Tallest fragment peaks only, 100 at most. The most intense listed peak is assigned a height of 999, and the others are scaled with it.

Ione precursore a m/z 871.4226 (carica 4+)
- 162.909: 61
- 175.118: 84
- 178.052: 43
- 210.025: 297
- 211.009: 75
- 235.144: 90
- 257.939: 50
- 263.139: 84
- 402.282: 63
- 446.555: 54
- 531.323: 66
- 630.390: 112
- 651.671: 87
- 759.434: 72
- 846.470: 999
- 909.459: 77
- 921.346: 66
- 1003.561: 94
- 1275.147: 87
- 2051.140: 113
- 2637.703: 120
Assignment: VYYFNHITNASQWERPSGSGADGVSEVEKVR [0.60] / another sequence or form [0.40]
Observed mass: 3481.661 Da
Peak labels: y1 (175.12), a2 (235.14), b2 (263.14), y3 (402.28), y4 (531.32), y5 (630.39), y6 (759.43), y7 (846.47)

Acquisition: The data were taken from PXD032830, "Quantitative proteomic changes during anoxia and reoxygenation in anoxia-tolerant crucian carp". Conditions of this sample: organism: Carassius carassius. Digestion protease: trypsin. Recorded on Q Exactive.